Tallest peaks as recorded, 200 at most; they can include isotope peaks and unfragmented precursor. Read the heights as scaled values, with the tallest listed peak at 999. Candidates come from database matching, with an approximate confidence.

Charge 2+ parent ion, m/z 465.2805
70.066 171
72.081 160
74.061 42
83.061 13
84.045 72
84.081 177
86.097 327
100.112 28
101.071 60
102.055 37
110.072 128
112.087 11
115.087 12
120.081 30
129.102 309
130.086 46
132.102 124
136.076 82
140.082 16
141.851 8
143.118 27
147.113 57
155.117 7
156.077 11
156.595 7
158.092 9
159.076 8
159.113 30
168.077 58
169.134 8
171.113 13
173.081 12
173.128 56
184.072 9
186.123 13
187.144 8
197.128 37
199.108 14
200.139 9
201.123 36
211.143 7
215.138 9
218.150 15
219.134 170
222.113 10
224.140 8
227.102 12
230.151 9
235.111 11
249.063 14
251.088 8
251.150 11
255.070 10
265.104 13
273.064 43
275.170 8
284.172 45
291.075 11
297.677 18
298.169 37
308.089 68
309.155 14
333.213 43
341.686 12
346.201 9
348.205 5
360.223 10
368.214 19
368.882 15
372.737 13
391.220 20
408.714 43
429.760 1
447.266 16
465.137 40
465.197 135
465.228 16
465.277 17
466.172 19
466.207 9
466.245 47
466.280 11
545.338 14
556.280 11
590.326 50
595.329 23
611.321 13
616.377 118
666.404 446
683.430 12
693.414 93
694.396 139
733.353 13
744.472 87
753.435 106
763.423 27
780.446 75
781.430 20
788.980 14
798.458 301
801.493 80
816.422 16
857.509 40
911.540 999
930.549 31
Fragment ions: 132.102 -> y1 +L, 219.134 -> y2 +S, 545.338 -> y5 +RAV, 616.377 -> y6 +A, 744.472 -> y7 +K, 372.737 -> y7++, 801.493 -> y8 +G, 798.458 -> b8, 201.123 -> y2-H2O, 168.077 -> b2-H2O, 595.329 -> b6-NH3, 297.677 -> b6-H2O++, 298.169 -> b6-NH3++, 693.414 -> b7-H2O, 694.396 -> b7-NH3, 780.446 -> b8-H2O, 781.430 -> b8-NH3, 391.220 -> b8-NH3++, 101.071 -> a1, 158.092 -> a2, 465.277 -> p++, 72.081 -> Imm-V, 84.045 -> Imm-Q-NH3, 84.081 -> Imm-K-NH3, 86.097 -> Imm-L/I, 112.087 -> Imm-R-NH3
Likeliest peptide: QGKARAVSL
Reliability: 99%
Monoisotopic mass: 928.5454 Da
Precursor error: +1.1 ppm
Intensity explained: 37%
Backbone bonds with an ion: 6 of 8
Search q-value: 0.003
From protein: Tissue-resident T-cell transcription regulator protein ZNF683 (ZNF683, Q8IZ20)

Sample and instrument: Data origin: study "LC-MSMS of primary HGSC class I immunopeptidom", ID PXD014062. Taxonomy: Homo sapiens. The analysis was done without digesting the sample with a protease. Which instrument? Q Exactive HF.